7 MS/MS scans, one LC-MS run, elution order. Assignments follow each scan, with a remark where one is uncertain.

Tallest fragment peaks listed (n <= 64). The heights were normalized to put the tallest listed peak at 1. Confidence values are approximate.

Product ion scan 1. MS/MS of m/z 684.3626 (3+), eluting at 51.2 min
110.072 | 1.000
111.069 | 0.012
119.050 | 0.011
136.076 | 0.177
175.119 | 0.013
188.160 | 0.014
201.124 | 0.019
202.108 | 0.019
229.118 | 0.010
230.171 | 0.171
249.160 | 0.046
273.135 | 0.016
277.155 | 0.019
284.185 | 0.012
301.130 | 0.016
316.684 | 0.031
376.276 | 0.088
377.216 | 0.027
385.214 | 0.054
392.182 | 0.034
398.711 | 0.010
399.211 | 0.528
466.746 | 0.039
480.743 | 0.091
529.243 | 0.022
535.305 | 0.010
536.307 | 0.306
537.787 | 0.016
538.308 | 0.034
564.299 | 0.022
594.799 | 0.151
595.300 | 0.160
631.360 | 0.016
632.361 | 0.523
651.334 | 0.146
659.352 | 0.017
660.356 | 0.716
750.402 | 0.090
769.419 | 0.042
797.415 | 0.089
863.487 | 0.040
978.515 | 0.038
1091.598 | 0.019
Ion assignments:
| m/z | ion |
|---|---|
| 376.276 | y1 |
| 536.307 | y2 |
| 651.334 | y3 |
| 750.402 | y4 |
| 863.487 | y5 |
| 978.515 | y6 |
| 1091.598 | y7 |
| 660.356 | b4 |
| 797.415 | b5 |
| 399.211 | b5^2 |
| 480.743 | b6^2 |
| 594.799 | b8^2 |
| 537.787 | y7-NH3^2 |
| 632.361 | a4 |
| 769.419 | a5 |
| 201.124 | internal LD-CO |
| 229.118 | internal LD |
| 249.160 | internal YL-CO |
| 273.135 | internal HY-CO |
| 277.155 | internal YL |
| 301.130 | internal HY |
| 392.182 | internal YLD |
| 529.243 | internal HYLD |
| 110.072 | Imm-H |
| 136.076 | Imm-Y |
| 230.171 | whole tag |
| 595.300 | b8^2 M+1 |
First choice: (+229.16)-YD(-18.01)GIHYLDIVDC(+57.02)K(+229.16) (0.85); alternatively another sequence or form (0.15)
Calculated monoisotopic mass: 2050.0599 Da
Intensity explained: 93%
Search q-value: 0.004
Observed mass: 2050.066 Da

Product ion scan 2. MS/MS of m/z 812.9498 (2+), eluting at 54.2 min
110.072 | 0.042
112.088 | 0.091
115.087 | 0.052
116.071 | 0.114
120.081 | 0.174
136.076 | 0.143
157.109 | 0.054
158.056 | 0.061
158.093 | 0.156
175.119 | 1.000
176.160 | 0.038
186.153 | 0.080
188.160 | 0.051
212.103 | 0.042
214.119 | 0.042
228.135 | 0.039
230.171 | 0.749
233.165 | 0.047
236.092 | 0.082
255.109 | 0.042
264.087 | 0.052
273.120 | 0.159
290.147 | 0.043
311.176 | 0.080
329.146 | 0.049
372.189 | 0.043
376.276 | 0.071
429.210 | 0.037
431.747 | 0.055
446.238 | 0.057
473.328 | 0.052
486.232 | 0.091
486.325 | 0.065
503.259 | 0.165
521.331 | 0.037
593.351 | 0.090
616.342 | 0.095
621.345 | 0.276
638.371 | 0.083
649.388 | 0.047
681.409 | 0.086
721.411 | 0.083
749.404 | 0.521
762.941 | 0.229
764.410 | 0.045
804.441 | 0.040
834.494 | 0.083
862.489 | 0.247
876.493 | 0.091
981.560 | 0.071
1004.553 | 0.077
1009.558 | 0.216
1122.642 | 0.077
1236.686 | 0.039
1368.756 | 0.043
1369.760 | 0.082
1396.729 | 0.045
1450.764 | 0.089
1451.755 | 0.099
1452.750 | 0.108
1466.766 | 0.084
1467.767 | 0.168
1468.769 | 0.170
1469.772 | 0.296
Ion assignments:
| m/z | ion |
|---|---|
| 175.119 | y1 |
| 290.147 | y2 |
| 446.238 | y4 |
| 503.259 | y5 |
| 616.342 | y6 |
| 876.493 | y8 |
| 1004.553 | y9 |
| 621.345 | b2 |
| 749.404 | b3 |
| 862.489 | b4 |
| 1009.558 | b5 |
| 1122.642 | b6 |
| 1236.686 | b8 |
| 157.109 | y1-H2O |
| 158.093 | y1-NH3 |
| 273.120 | y2-NH3 |
| 372.189 | y3-NH3 |
| 429.210 | y4-NH3 |
| 486.232 | y5-NH3 |
| 593.351 | a2 |
| 721.411 | a3 |
| 834.494 | a4 |
| 981.560 | a5 |
| 804.441 | precursor-NH3^2 |
| 214.119 | internal GGV |
| 228.135 | internal LGG |
| 329.146 | internal GGVD |
| 112.088 | Imm-R-NH3 |
| 120.081 | Imm-F |
| 136.076 | Imm-Y |
| 230.171 | whole tag |
First choice: (+229.16)-YK(+100.02)QIFLGGVDR (0.90)
Calculated monoisotopic mass: 1623.8823 Da
Intensity explained: 65%
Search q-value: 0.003
Observed mass: 1623.885 Da

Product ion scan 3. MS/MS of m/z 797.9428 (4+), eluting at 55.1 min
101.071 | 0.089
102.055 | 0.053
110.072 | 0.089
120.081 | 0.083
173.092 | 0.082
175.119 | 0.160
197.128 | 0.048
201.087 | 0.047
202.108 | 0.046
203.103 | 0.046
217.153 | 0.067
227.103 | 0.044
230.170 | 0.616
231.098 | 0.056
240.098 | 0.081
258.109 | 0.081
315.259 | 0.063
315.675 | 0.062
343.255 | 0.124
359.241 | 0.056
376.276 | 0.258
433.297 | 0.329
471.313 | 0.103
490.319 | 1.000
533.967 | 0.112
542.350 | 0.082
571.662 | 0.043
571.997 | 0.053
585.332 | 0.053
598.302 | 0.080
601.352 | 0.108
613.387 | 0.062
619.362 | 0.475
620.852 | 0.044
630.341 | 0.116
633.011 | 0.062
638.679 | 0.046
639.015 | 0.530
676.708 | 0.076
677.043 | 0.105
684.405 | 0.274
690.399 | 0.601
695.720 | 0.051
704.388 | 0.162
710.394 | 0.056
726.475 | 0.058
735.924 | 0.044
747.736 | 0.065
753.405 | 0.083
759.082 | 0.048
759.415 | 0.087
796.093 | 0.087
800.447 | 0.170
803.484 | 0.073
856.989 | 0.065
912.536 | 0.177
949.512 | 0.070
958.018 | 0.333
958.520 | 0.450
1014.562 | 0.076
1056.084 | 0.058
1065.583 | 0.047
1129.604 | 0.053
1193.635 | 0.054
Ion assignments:
| m/z | ion |
|---|---|
| 376.276 | y1 |
| 433.297 | y2 |
| 217.153 | y2^2 |
| 490.319 | y3 |
| 619.362 | y4 |
| 690.399 | y5 |
| 803.484 | y6 |
| 630.341 | b3 |
| 315.675 | b3^2 |
| 735.924 | b8^2 |
| 800.447 | b9^2 |
| 533.967 | b9^3 |
| 856.989 | b10^2 |
| 571.662 | b10^3 |
| 958.018 | b12^2 |
| 639.015 | b12^3 |
| 1014.562 | b13^2 |
| 676.708 | b13^3 |
| 710.394 | b14^3 |
| 1129.604 | b15^2 |
| 753.405 | b15^3 |
| 1193.635 | b16^2 |
| 796.093 | b16^3 |
| 601.352 | y4-H2O |
| 949.512 | b12-NH3^2 |
| 1056.084 | b14-H2O^2 |
| 173.092 | internal AE-CO |
| 201.087 | internal AE |
| 203.103 | internal TE-CO |
| 231.098 | internal TE |
| 240.098 | internal QE-H2O |
| 258.109 | internal QE |
| 101.071 | Imm-Q |
| 102.055 | Imm-E |
| 230.170 | whole tag |
| 571.997 | b10^3 M+1 |
| 677.043 | b13^3 M+1 |
| 958.520 | b12^2 M+1 |
First choice: (+229.16)-REN(+0.98)K(+229.16)NLQQEISDLTEQIAEGGK(+229.16) (0.95)
Calculated monoisotopic mass: 3187.7293 Da
Intensity explained: 75%
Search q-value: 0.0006
Observed mass: 3187.742 Da

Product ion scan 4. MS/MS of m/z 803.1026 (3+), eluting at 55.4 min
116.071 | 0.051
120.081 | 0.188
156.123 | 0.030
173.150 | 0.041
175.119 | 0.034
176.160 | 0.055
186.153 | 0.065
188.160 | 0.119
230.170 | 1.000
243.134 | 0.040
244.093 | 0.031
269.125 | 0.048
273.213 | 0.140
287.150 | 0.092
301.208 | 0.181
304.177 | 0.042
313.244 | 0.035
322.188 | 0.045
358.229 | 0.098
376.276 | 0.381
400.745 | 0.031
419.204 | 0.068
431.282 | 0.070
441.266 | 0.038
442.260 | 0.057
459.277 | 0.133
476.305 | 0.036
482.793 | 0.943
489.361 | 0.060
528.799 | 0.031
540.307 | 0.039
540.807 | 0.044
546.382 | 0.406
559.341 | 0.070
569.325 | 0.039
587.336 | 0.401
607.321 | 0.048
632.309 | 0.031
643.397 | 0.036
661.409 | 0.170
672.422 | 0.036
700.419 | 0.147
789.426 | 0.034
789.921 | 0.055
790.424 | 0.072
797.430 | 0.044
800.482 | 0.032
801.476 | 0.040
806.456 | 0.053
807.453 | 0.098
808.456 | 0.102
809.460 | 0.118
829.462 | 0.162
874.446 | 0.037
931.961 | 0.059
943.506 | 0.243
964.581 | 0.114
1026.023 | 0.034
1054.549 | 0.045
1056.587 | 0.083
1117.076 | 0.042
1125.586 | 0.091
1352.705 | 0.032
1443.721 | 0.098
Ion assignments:
| m/z | ion |
|---|---|
| 376.276 | y1 |
| 489.361 | y2 |
| 546.382 | y3 |
| 661.409 | y4 |
| 964.581 | y6 |
| 482.793 | y6^2 |
| 540.307 | y7^2 |
| 789.921 | y11^2 |
| 301.208 | b1 |
| 358.229 | b2 |
| 459.277 | b3 |
| 587.336 | b4 |
| 700.419 | b5 |
| 829.462 | b6 |
| 943.506 | b7 |
| 1056.587 | b8 |
| 1443.721 | b11 |
| 643.397 | y4-H2O |
| 800.482 | y5-NH3 |
| 400.745 | y5-NH3^2 |
| 441.266 | b3-H2O |
| 569.325 | b4-H2O |
| 273.213 | a1 |
| 431.282 | a3 |
| 559.341 | a4 |
| 672.422 | a5 |
| 797.430 | precursor-NH3^3 |
| 243.134 | internal IE |
| 244.093 | internal EN |
| 304.177 | internal FR |
| 419.204 | internal DFR |
| 120.081 | Imm-F |
| 230.170 | whole tag |
| 540.807 | y7^2 M+1 |
| 790.424 | y11^2 M+1 |
First choice: (+229.16)-AGTQIENIEE(+14.02)DFRDGLK(+229.16) (0.45); alternatively (+229.16)-AGTQIENIE(+14.02)EDFRDGLK(+229.16) (0.40)
Observed mass: 2406.286 Da

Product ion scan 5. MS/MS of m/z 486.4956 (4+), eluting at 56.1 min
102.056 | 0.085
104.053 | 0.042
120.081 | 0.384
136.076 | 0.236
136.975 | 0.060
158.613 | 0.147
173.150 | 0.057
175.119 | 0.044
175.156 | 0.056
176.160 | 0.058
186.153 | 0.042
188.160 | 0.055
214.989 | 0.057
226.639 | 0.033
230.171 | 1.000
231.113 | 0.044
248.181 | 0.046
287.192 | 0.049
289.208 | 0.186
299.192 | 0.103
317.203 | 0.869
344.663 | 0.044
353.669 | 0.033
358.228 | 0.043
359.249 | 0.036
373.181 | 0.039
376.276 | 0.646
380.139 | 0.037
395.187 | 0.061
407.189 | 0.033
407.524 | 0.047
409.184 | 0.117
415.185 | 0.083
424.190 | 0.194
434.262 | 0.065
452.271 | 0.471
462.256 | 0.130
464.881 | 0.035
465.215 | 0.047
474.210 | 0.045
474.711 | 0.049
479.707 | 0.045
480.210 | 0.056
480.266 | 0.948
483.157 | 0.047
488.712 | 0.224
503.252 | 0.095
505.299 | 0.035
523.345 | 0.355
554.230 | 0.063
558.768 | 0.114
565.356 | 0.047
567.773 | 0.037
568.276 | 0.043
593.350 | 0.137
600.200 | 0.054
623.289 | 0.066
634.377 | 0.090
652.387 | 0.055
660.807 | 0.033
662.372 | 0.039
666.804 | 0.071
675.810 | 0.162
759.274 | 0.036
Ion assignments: nothing assigned
First choice: unidentified
Observed mass: 1941.953 Da

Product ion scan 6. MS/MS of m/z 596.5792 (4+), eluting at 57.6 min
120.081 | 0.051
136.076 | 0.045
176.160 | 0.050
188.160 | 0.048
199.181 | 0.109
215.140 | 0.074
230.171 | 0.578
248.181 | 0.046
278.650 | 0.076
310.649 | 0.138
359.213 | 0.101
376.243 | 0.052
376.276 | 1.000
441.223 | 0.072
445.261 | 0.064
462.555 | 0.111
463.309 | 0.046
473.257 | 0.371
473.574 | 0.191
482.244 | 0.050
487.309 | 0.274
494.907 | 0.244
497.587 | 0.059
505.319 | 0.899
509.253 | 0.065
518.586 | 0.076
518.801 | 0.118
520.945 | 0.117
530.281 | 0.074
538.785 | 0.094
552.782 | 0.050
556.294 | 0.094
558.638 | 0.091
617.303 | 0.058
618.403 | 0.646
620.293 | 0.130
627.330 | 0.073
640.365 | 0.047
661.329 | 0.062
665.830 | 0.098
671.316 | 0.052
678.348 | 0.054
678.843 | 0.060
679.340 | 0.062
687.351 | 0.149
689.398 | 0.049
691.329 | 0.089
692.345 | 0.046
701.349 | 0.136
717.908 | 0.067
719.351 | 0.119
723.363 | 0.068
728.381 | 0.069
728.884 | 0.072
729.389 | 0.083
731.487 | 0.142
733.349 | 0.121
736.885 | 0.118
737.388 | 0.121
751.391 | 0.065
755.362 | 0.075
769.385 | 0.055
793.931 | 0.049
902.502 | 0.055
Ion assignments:
| m/z | ion |
|---|---|
| 376.276 | y1 |
| 505.319 | y2 |
| 618.403 | y3 |
| 731.487 | y4 |
| 689.398 | y10^2 |
| 359.213 | b1 |
| 473.257 | b2 |
| 620.293 | b3 |
| 691.329 | b4 |
| 487.309 | y2-H2O |
| 556.294 | b3-CH4SO |
| 627.330 | b4-CH4SO |
| 728.381 | b5-CH4SO |
| 445.261 | a2 |
| 215.140 | internal TL |
| 230.171 | whole tag |
First choice: (+229.16)-ENM(+15.99)ATLTVLEPAVIIEK(+229.16) plus a calcium ion in place of two protons (+37.947 Da), site not determined (0.90)
Observed mass: 2382.288 Da

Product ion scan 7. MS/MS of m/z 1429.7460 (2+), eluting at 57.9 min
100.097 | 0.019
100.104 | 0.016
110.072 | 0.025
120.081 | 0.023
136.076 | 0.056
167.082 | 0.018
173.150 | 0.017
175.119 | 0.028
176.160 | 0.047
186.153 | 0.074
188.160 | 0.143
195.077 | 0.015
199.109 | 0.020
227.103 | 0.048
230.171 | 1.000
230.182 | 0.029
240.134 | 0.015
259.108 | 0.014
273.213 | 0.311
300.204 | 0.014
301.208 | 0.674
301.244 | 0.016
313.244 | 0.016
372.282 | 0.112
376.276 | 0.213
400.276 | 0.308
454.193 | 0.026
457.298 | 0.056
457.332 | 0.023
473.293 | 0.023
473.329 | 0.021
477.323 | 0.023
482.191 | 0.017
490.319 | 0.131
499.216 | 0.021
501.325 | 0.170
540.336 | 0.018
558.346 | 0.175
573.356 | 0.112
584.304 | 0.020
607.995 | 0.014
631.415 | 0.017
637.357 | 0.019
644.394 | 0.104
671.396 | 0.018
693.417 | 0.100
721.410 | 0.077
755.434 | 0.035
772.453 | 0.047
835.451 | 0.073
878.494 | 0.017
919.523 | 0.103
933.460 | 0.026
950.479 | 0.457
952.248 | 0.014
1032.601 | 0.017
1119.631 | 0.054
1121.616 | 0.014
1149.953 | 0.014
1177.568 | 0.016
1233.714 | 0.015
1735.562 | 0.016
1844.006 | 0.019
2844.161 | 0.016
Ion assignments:
| m/z | ion |
|---|---|
| 376.276 | y1 |
| 490.319 | y2 |
| 637.357 | y3 |
| 301.208 | b1 |
| 400.276 | b2 |
| 501.325 | b3 |
| 558.346 | b4 |
| 721.410 | b5 |
| 835.451 | b6 |
| 950.479 | b7 |
| 473.293 | y2-NH3 |
| 573.356 | y3-CH4SO |
| 644.394 | y4-CH4SO |
| 772.453 | y5-CH4SO |
| 919.523 | y6-CH4SO |
| 1032.601 | y7-CH4SO |
| 1119.631 | y8-CH4SO |
| 1844.006 | y15-CH4SO |
| 540.336 | b4-H2O |
| 933.460 | b7-NH3 |
| 273.213 | a1 |
| 372.282 | a2 |
| 473.329 | a3 |
| 693.417 | a5 |
| 199.109 | internal PE-CO |
| 227.103 | internal PE |
| 499.216 | internal PETGN |
| 120.081 | Imm-F |
| 136.076 | Imm-Y |
| 230.171 | whole tag |
First choice: (+229.16)-AVTGYNDPETGNIISLFQAM(+15.99)NK(+229.16) with an M+1 precursor (0.85); alternatively another sequence or form (0.15)
Calculated monoisotopic mass: 2856.4733 Da
Intensity explained: 84%
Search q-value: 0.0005
Observed mass: 2857.477 Da (M+1 peak)

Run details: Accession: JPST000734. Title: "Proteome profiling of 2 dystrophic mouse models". Taxon: Mus musculus. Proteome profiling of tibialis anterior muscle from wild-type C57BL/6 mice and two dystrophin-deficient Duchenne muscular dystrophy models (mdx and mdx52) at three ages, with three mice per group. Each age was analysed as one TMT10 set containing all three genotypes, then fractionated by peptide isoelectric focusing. Sample conditions: strain: C57BL/6 background; material: tibialis anterior muscle; health: mixed: healthy and Duchenne muscular dystrophy models; time: 16 weeks of age; multiplexed genotypes: wild type, mdx, mdx52 (3 mice each); fraction: IEF fraction 39. Protease used: trypsin. Acquisition: HCD on Q Exactive.